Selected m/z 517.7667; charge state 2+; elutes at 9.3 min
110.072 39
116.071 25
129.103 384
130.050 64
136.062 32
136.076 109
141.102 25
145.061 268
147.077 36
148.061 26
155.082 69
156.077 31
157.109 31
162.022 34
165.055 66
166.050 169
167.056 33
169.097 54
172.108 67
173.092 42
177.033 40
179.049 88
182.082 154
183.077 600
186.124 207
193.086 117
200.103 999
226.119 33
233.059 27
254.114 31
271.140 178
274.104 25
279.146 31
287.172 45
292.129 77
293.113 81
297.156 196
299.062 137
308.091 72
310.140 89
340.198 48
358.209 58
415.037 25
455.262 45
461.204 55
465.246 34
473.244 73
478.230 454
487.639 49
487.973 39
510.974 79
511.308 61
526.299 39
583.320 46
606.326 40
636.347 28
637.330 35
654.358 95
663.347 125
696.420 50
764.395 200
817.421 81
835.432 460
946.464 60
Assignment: AQATGKPAQY 99%
Formula: C45H71N13O15
Calculated mass: 1033.5193 Da
Precursor error: -0.4 ppm
From protein: Macrophage migration inhibitory factor (Mif, P34884)
Location: 28-37
Measured neutral mass: 1033.519 Da
Residues whose order the peaks leave open: A1-Q2
Fragment annotation: 136.076 imm(Y), 141.102 PA-CO internal, 155.082 AT-H2O internal, 169.097 PA internal, 172.108 a2, 173.092 AT internal, 182.082 y1, 183.077 b2-NH3, 186.124 GK internal, 200.103 b2, 254.114 b3-NH3, 271.140 b3, 287.172 TGK internal, 292.129 y2-H2O, 293.113 y2-NH3, 297.156 PAQ internal, 310.140 y2, 358.209 ATGK internal, 461.204 y4-NH3, 473.244 y9-H2O++, 478.230 y4, 606.326 y5, 636.347 b7-H2O, 637.330 b7-NH3, 654.358 b7, 663.347 y6, 764.395 y7, 817.421 y8-H2O, 835.432 y8, 946.464 y9-NH3

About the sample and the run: The sample was obtained from Mus musculus. Digestion: none; peptides measured without protease treatment. Fragmentation mode: HCD.